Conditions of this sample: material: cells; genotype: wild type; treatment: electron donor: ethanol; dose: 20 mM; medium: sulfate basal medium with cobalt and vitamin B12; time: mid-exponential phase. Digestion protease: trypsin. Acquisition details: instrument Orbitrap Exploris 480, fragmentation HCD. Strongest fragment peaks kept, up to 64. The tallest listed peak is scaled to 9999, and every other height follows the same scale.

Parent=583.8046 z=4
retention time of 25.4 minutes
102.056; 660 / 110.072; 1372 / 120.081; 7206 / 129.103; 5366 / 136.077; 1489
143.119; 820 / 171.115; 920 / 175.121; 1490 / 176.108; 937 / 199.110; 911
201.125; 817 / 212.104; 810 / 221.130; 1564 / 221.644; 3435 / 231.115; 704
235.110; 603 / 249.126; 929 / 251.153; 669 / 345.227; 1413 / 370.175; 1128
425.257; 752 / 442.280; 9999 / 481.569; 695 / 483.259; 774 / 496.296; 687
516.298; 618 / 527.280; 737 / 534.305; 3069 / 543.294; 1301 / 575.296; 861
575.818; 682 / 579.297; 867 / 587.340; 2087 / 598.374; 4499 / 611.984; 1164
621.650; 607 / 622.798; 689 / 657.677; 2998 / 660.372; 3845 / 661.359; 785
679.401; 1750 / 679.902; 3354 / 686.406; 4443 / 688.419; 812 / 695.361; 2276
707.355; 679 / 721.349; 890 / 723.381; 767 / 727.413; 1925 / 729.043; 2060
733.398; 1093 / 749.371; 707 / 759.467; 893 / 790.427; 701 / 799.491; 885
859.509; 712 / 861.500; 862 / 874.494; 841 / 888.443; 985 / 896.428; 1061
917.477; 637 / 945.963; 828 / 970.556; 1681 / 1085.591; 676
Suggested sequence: FTLHYDRDAKPNFEGVPLGR
Estimated probability: 99%
Runners-up: none close
Calculated mass: 2331.1760 Da; Explained intensity: 55%; Bond coverage: 12 of 19; Source protein: Uncharacterized protein (C3Y92_18605, A0A4P6HSN0); Position in protein: 77-96; Order not fixed by the main ion series: Y5-K10, P11-N12, L18-G19
Fragment assignments:
102.06  Imm-E
110.07  Imm-H
120.08  Imm-F
136.08  Imm-Y
143.12  int. LG-CO
171.12  int. LG
175.12  y1
212.10  int. PN
221.13  a2
221.64  y4(2+)
231.12  b2-H2O
249.13  b2
251.15  int. LH
345.23  y3
425.26  y4-NH3
442.28  y4
543.29  y10(2+)
579.30  precursor-H2O(4+)
598.37  y6
611.98  y16(3+)
657.68  y17(3+)
695.36  y18(3+)
721.35  b12-NH3(2+)
727.41  y7
729.04  y19(3+)
874.49  y8
896.43  b15(2+)
917.48  y16(2+)
945.96  b16(2+)
1085.59  y10